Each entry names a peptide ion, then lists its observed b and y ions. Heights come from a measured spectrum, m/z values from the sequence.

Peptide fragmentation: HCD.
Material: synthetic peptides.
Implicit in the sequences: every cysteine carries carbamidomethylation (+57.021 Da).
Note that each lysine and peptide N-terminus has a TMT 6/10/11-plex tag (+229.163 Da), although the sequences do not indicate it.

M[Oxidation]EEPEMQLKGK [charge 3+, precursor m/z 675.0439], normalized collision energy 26
-----
376.276 ... 28 <y1>
377.206 ... 12 <b1>
395.781 ... 12 <y3^2>
433.297 ... 22 <y2>
452.323 ... 16 <y4^2>
506.248 ... 13 <b2>
516.352 ... 11 <y5^2>
581.873 ... 48 <y6^2>
635.291 ... 29 <b3>
694.920 ... 100 <y8^2>
759.442 ... 28 <y9^2>
790.555 ... 9 <y3>
795.917 ... 20 <b9^2>
823.963 ... 27 <y10^2>
861.386 ... 16 <b5>
-----

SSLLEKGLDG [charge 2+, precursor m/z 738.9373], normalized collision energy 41
-----
191.066 ... 2 <y2>
317.202 ... 41 <b1>
404.234 ... 78 <b2>
517.318 ... 100 <b3>
558.855 ... 18 <b6^2>
587.366 ... 9 <b7^2>
630.402 ... 83 <b4>
643.908 ... 4 <b8^2>
701.421 ... 27 <b9^2>
718.430 ... 41 <y5>
759.445 ... 58 <b5>
847.472 ... 19 <y6>
960.556 ... 25 <y7>
1073.640 ... 5 <y8>
1160.672 ... 9 <y9>
-----

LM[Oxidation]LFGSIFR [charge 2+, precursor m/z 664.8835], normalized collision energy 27
-----
175.119 ... 100 <y1>
322.187 ... 9 <y2>
343.254 ... 79 <b1>
435.271 ... 9 <y3>
490.290 ... 15 <b2>
522.303 ... 8 <y4>
579.325 ... 14 <y5>
603.374 ... 17 <b3>
726.393 ... 17 <y6>
750.442 ... 13 <b4>
839.477 ... 13 <y7>
894.496 ... 20 <b6>
986.513 ... 22 <y8>
1007.580 ... 30 <b7>
1154.648 ... 24 <b8>
-----

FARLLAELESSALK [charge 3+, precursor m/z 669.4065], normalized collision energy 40
-----
245.184 ... 2 <y2^2>
302.692 ... 24 <b3^2>
359.234 ... 5 <b4^2>
376.276 ... 100 <y1>
377.239 ... 7 <b1>
415.776 ... 10 <b5^2>
448.276 ... 8 <b2>
451.295 ... 15 <b6^2>
489.360 ... 71 <y2>
515.816 ... 92 <b7^2>
560.397 ... 44 <y3>
572.358 ... 24 <b8^2>
604.377 ... 6 <b3>
636.879 ... 62 <b9^2>
647.429 ... 47 <y4>
680.395 ... 32 <b10^2>
701.921 ... 2 <y11^2>
717.461 ... 5 <b4>
723.911 ... 29 <b11^2>
734.461 ... 74 <y5>
759.430 ... 19 <b12^2>
779.972 ... 1 <y12^2>
815.490 ... 8 <y13^2>
815.972 ... 8 <b13^2>
830.545 ... 5 <b5>
863.504 ... 37 <y6>
901.582 ... 8 <b6>
976.588 ... 21 <y7>
1030.625 ... 34 <b7>
1105.630 ... 8 <y8>
1143.709 ... 7 <b8>
1176.667 ... 9 <y9>
1272.751 ... 13 <b9>
1289.751 ... 5 <y10>
1359.783 ... 3 <b10>
1402.835 ... 3 <y11>
1446.815 ... 5 <b11>
1517.853 ... 8 <b12>
1630.937 ... 3 <b13>
-----

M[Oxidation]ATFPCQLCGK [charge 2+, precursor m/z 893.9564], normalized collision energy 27
-----
376.276 ... 13 <y1>
377.206 ... 27 <b1>
433.297 ... 20 <y2>
448.243 ... 17 <b2>
546.281 ... 9 <y7^2>
549.290 ... 28 <b3>
593.328 ... 28 <y3>
696.359 ... 58 <b4>
705.857 ... 2 <y10^2>
706.412 ... 10 <y4>
834.471 ... 9 <y5>
994.501 ... 4 <y6>
1081.501 ... 5 <b7>
1091.554 ... 100 <y7>
1194.585 ... 5 <b8>
1238.622 ... 19 <y8>
1339.670 ... 12 <y9>
1354.615 ... 5 <b9>
1410.707 ... 16 <y10>
-----

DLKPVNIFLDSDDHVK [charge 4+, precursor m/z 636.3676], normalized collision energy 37
-----
306.705 ... 36 <y3^2>
345.197 ... 12 <b1>
364.219 ... 24 <y4^2>
376.276 ... 100 <y1>
408.273 ... 33 <b3^2>
421.732 ... 4 <y5^2>
456.800 ... 2 <b4^2>
458.281 ... 5 <b2>
465.248 ... 31 <y6^2>
475.344 ... 81 <y2>
506.334 ... 17 <b5^2>
522.762 ... 5 <y7^2>
563.355 ... 78 <b6^2>
579.304 ... 5 <y8^2>
612.403 ... 20 <y3>
619.897 ... 69 <b7^2>
652.838 ... 5 <y9^2>
690.042 ... 15 <b14^3>
693.431 ... 53 <b8^2>
709.380 ... 2 <y10^2>
723.065 ... 3 <b15^3>
727.430 ... 10 <y4>
733.424 ... 4 <y15^3>
749.974 ... 17 <b9^2>
766.401 ... 3 <y11^2>
807.487 ... 45 <b10^2>
815.539 ... 8 <b3>
842.457 ... 5 <y5>
851.003 ... 5 <b11^2>
864.462 ... 3 <y13^2>
908.516 ... 21 <b12^2>
929.489 ... 7 <y6>
966.030 ... 55 <b13^2>
1011.660 ... 1 <b5>
1034.559 ... 1 <b14^2>
1044.516 ... 11 <y7>
1125.703 ... 2 <b6>
1157.600 ... 5 <y8>
1238.787 ... 2 <b7>
1304.668 ... 3 <y9>
1385.856 ... 1 <b8>
-----

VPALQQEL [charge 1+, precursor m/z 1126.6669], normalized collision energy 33
-----
132.102 ... 2 <y1>
261.145 ... 2 <y2>
329.239 ... 100 <b1>
389.203 ... 5 <y3>
426.291 ... 6 <b2>
497.328 ... 30 <b3>
517.262 ... 3 <y4>
610.413 ... 33 <b4>
630.346 ... 2 <y5>
738.471 ... 27 <b5>
798.436 ... 43 <y7>
866.530 ... 15 <b6>
995.572 ... 15 <b7>
-----

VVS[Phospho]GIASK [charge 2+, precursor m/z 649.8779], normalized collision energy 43
-----
329.239 ... 100 <b1>
376.276 ... 51 <y1>
428.307 ... 26 <b2>
463.308 ... 40 <y2>
534.345 ... 41 <y3>
647.429 ... 5 <y4>
704.450 ... 13 <y5>
-----

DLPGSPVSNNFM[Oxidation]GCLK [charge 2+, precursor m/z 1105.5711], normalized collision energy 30
-----
345.197 ... 80 <b1>
376.276 ... 37 <y1>
458.281 ... 100 <b2>
489.360 ... 14 <y2>
555.334 ... 8 <b3>
612.355 ... 12 <b4>
649.390 ... 6 <y3>
699.387 ... 51 <b5>
706.412 ... 23 <y4>
756.381 ... 5 <y11^2>
799.897 ... 2 <y12^2>
853.447 ... 6 <y5>
876.934 ... 24 <y14^2>
895.509 ... 20 <b7>
933.476 ... 7 <y15^2>
982.541 ... 7 <b8>
1000.516 ... 4 <y6>
1114.559 ... 7 <y7>
1210.627 ... 5 <b10>
1228.602 ... 5 <y8>
1315.634 ... 10 <y9>
1357.695 ... 7 <b11>
1511.755 ... 15 <y11>
1598.787 ... 2 <y12>
1655.808 ... 2 <y13>
1752.861 ... 12 <y14>
1834.867 ... 2 <b15>
1865.945 ... 2 <y15>
-----

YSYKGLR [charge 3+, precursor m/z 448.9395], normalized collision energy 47
-----
175.119 ... 100 <y1>
288.203 ... 5 <y2>
345.224 ... 16 <y3>
393.234 ... 39 <b1>
433.276 ... 3 <y5^2>
476.793 ... 6 <y6^2>
480.266 ... 49 <b2>
500.797 ... 17 <b4^2>
529.308 ... 12 <b5^2>
643.329 ... 10 <b3>
952.578 ... 2 <y6>
-----

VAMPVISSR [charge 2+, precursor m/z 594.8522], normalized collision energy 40
-----
175.119 ... 58 <y1>
262.151 ... 10 <y2>
329.239 ... 54 <b1>
349.183 ... 11 <y3>
400.276 ... 72 <b2>
462.267 ... 8 <y4>
531.316 ... 100 <b3>
561.336 ... 4 <y5>
628.369 ... 9 <b4>
658.388 ... 29 <y6>
727.437 ... 48 <b5>
789.429 ... 12 <y7>
840.521 ... 8 <b6>
860.466 ... 38 <y8>
927.553 ... 2 <b7>
-----

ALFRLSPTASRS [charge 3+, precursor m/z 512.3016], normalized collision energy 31
-----
106.050 ... 6 <y1>
301.207 ... 6 <b1>
309.664 ... 41 <y6^2>
353.180 ... 6 <y7^2>
359.234 ... 82 <b4^2>
414.291 ... 24 <b2>
415.776 ... 12 <b5^2>
420.220 ... 18 <y4>
459.292 ... 35 <b6^2>
521.268 ... 12 <y5>
558.342 ... 29 <b8^2>
561.360 ... 12 <b3>
593.861 ... 47 <b9^2>
617.849 ... 18 <y11^2>
618.321 ... 100 <y6>
637.377 ... 47 <b10^2>
705.353 ... 41 <y7>
818.437 ... 29 <y8>
-----

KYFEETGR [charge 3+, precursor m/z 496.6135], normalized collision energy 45
-----
175.119 ... 100 <y1>
232.140 ... 23 <y2>
294.218 ... 34 <b1^2>
333.188 ... 74 <y3>
375.749 ... 42 <b2^2>
449.284 ... 41 <b3^2>
462.231 ... 40 <y4>
513.805 ... 49 <b4^2>
578.326 ... 18 <b5^2>
587.428 ... 8 <b1>
591.273 ... 22 <y5>
657.361 ... 5 <b7^2>
738.342 ... 23 <y6>
750.491 ... 3 <b2>
897.560 ... 2 <b3>
901.405 ... 32 <y7>
1026.602 ... 2 <b4>
-----

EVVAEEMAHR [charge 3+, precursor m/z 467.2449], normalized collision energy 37
-----
156.593 ... 5 <y2^2>
175.119 ... 44 <y1>
192.111 ... 3 <y3^2>
257.631 ... 2 <y4^2>
312.178 ... 14 <y2>
359.213 ... 41 <b1>
383.215 ... 37 <y3>
458.281 ... 100 <b2>
514.255 ... 40 <y4>
557.350 ... 76 <b3>
628.387 ... 47 <b4>
643.298 ... 33 <y5>
757.429 ... 27 <b5>
772.341 ... 23 <y6>
843.378 ... 15 <y7>
886.472 ... 13 <b6>
1088.550 ... 2 <b8>
-----